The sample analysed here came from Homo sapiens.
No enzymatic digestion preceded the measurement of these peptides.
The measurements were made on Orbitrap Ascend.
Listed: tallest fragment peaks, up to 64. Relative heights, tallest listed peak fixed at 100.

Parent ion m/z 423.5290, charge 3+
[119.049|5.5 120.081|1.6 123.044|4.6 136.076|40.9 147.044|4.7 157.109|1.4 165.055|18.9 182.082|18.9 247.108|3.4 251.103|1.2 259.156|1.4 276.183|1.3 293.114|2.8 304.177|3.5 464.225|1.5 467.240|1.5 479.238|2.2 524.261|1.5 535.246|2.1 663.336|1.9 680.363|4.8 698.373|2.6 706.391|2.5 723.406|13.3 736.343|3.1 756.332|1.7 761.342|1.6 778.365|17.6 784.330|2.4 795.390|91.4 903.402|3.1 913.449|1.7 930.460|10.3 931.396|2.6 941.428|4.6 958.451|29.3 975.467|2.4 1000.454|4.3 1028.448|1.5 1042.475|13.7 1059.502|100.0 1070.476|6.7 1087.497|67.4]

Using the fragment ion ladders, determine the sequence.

The precursor ion at m/z 423.5290 carries charge 3+, so its neutral mass is 1267.565 Da.

b ladder as read from the N-terminus, with a proton (1.007) as the base:
b2 304.177: +303.170 = perhaps F + R (order unknown)
b3 467.240: +163.063 = Y
b4 524.261: +57.021 = G
b5 680.363: +156.102 = R
b6 795.390: +115.027 = D
b7 958.451: +163.061 = Y
b8 1087.497: +129.046 = E
What remains between the final b ion and the whole peptide (MH+, less water)? 163.06 = Y

So far the sequence reads {303.170}YGRDYEY, with masses in place of the unread parts.

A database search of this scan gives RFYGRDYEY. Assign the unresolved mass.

Gap 303.170 -> RF (303.170)
Total: 1267.562 Da calculated, 1267.565 Da from the precursor.

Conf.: 99%
Fragment assignments: a8 at 1059.502 | b6 at 795.390 | b8 at 1087.497 | Imm-Y at 136.076 | b7 at 958.451 | y1 at 182.082 | b6-NH3 at 778.365 | a7 at 930.460 | b8-NH3 at 1070.476 | b5 at 680.363 | b7-NH3 at 941.428 | b2 at 304.177 | y2-H2O at 293.114 | y6-H2O at 784.330 | b8-H2O 2+ at 535.246 | b5-NH3 at 663.336 | Imm-F at 120.081 | b4 at 524.261 | b3 at 467.240 | a2 at 276.183